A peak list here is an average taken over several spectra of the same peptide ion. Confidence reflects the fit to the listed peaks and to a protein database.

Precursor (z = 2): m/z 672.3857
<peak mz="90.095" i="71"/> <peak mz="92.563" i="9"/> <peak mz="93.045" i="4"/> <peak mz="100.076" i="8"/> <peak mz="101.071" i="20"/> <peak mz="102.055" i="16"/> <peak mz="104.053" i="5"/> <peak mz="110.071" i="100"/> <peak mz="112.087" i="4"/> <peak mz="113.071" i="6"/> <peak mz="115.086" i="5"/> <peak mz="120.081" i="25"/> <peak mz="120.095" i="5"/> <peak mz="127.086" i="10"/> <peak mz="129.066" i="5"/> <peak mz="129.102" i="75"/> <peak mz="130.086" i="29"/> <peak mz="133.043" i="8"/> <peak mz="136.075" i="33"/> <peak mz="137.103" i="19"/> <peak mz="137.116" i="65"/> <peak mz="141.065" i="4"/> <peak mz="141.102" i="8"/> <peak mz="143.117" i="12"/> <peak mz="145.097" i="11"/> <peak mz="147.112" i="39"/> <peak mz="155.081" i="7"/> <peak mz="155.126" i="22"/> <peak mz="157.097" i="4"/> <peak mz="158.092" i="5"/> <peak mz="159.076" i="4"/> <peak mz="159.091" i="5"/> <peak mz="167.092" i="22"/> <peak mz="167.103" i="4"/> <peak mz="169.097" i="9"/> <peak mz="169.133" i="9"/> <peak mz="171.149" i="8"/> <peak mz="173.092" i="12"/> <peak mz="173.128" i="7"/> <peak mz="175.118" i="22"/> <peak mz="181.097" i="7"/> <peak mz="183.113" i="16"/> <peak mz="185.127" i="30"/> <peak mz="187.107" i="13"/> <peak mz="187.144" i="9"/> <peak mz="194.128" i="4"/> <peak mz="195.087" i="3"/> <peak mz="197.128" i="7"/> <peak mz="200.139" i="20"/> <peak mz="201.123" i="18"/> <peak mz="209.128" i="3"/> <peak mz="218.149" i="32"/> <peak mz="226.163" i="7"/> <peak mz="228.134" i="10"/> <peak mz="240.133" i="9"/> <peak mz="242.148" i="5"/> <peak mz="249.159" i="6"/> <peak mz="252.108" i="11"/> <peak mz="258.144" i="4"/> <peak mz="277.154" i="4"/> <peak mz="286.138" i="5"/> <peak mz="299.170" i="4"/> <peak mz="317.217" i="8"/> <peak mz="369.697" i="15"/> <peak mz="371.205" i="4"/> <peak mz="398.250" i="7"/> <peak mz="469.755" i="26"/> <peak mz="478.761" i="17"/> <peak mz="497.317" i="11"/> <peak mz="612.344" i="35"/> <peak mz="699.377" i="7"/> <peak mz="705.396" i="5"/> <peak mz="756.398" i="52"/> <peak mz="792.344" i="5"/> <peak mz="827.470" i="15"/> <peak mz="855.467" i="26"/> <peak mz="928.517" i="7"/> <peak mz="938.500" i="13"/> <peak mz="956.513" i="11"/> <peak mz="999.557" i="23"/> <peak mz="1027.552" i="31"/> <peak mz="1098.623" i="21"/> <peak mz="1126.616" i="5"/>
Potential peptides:
* RAVAVDSGVTAVAK: 0.99
Formula: C57H102N18O19; Intensity explained: 44%; Bonds covered: 10 of 13; Taxon: Escherichia coli; Stretches of unproven order: R1-A4
Interpreted peaks: y1 = 147.11; y2 = 218.15; y3 = 317.22; b4 = 398.25; b5 = 497.32; b6 = 612.34; b7 = 699.38; b8 = 756.40; b9 = 855.47; b10 = 956.51; b10 2+ = 478.76; b11 = 1027.55; b12 = 1126.62; y1-H2O = 129.10; y1-NH3 = 130.09; y2-H2O = 200.14; y2-NH3 = 201.12; y12-H2O = 1098.62; b8-H2O 2+ = 369.70; b10-H2O = 938.50; b10-H2O 2+ = 469.76; a9 = 827.47; a10 = 928.52; a11 = 999.56; internal GVT-H2O = 240.13; internal AVA = 242.15; internal GVT = 258.14; internal AVD = 286.14; R-NH3 immonium = 112.09

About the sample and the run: Source species: Escherichia coli. MS/MS fragmentation: HCD.